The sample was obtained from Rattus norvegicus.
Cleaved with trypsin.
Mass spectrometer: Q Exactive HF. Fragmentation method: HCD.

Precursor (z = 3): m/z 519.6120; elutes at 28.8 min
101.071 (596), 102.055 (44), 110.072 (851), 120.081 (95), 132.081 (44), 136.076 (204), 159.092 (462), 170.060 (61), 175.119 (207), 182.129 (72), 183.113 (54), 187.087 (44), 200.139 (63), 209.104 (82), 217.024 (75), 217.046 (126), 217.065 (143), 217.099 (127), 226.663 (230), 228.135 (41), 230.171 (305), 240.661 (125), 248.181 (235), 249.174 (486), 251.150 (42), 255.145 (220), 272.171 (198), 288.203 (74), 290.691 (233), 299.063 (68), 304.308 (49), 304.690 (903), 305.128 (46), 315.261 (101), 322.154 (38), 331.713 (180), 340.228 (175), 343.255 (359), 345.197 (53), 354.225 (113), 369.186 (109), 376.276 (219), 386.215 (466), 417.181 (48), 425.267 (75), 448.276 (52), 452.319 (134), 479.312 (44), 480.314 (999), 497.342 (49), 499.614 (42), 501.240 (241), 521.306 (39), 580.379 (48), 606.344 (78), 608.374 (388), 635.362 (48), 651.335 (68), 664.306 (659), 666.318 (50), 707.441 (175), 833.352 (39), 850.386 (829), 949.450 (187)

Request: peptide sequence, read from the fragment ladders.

The 3+ precursor ion, m/z 519.6120, has neutral mass 1555.814 Da.

y series, C-terminal end first, starting from the mass of water plus a proton (19.018):
y1 175.119: +156.101 = R
y2 272.171: +97.052 = P
y3 386.215: +114.044 = N
y4 501.240: +115.025 = D
y5 664.306: +163.066 = Y
y6 850.386: +186.080 = W
y7 949.450: +99.064 = V
From the last y ion up to MH+: 607.37 = an open gap

The b series is read from the N-terminus and starts from a proton (1.007):
b1 343.255: +342.248 = L/I with the terminal +229.16
b2 480.314: +137.059 = H
b3 608.374: +128.060 = Q
b4 707.441: +99.067 = V

The peptide comes out as (+229.16)-LHQVWYDNPR, calculated mass 1555.810 Da. These steps cannot tell L from I.

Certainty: very strong, 99%
Labelled peaks:
480.314: b2
304.690: b3²⁺
110.072: immonium H
850.386: y6
664.306: y5
101.071: immonium Q
386.215: y3
159.092: immonium W
608.374: b3
343.255: b1
230.171: tag ion
501.240: y4
255.145: y2-NH3
175.119: y1
136.076: immonium Y
272.171: y2
949.450: y7
707.441: b4
452.319: a2
240.661: b2²⁺
354.225: b4²⁺
369.186: y3-NH3
315.261: a1
200.139: int QV-CO
417.181: y6-NH3²⁺
580.379: a3
228.135: int QV
833.352: y6-NH3